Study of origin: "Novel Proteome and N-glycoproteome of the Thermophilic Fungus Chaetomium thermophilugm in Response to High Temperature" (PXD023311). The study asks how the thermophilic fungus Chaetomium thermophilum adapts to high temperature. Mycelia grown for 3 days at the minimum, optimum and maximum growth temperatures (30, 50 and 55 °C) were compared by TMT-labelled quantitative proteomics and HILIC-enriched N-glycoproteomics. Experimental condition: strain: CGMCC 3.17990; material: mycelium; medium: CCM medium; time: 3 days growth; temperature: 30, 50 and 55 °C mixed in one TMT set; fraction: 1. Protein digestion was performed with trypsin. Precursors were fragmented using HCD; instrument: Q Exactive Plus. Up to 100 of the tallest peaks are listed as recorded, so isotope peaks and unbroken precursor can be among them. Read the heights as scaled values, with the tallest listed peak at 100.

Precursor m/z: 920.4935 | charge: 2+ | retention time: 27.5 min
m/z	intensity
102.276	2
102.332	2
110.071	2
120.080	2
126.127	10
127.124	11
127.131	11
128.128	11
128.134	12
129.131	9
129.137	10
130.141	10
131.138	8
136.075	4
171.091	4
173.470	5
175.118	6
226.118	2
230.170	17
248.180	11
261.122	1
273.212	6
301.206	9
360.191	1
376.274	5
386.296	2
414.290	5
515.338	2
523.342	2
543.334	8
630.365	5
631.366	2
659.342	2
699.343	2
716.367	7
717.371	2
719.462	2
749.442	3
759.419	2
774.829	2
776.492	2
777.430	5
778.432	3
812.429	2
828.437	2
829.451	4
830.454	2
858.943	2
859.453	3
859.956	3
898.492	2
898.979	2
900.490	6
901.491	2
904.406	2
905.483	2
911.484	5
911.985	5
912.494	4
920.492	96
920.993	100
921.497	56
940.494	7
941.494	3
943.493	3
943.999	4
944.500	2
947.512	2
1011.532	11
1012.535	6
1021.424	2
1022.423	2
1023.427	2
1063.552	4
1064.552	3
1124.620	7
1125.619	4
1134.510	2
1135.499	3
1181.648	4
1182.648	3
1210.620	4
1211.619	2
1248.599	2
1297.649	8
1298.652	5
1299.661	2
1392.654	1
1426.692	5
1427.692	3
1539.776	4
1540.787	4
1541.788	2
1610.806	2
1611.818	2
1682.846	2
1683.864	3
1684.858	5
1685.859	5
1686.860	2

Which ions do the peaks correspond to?
120.080,imm. F
126.127,reporter ion
127.124,reporter ion
127.131,reporter ion
128.128,reporter ion
128.134,reporter ion
129.131,reporter ion
129.137,reporter ion
130.141,reporter ion
131.138,reporter ion
136.075,imm. Y
175.118,y1
226.118,internal PQ
230.170,whole tag
273.212,a1
301.206,b1
386.296,a2
414.290,b2
515.338,a3
543.334,b3
630.365,b4
631.366,b4 13C
659.342,y6
699.343,y7-NH3
716.367,y7
717.371,y7 13C
749.442,a5
759.419,b5-H2O
777.430,b5
778.432,b5 13C
812.429,y8-NH3
829.451,y8
830.454,y8 13C
900.490,y9
901.491,y9 13C
911.484,precursor-H2O²⁺
911.985,precursor-H2O²⁺ 13C
912.494,a6
920.492,precursor²⁺
920.993,precursor²⁺ 13C
921.497,precursor²⁺ 13C2
940.494,b6
941.494,b6 13C
1011.532,b7
1012.535,b7 13C
1063.552,y10
1064.552,y10 13C
1124.620,b8
1125.619,b8 13C
1181.648,b9
1182.648,b9 13C
1210.620,y11
1211.619,y11 13C
1297.649,y12
1298.652,y12 13C
1299.661,y12 13C2
1426.692,y13
1427.692,y13 13C
1539.776,y14
1540.787,y14 13C
1541.788,y14 13C2

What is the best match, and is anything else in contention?
#1 (+229.16)-ALESFYALGPQTSAR (prob. 0.99)

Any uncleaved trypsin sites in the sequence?
None present.

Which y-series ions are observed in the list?
y1, y6, y7, y8, y9, y10, y11, y12, y13 and y14.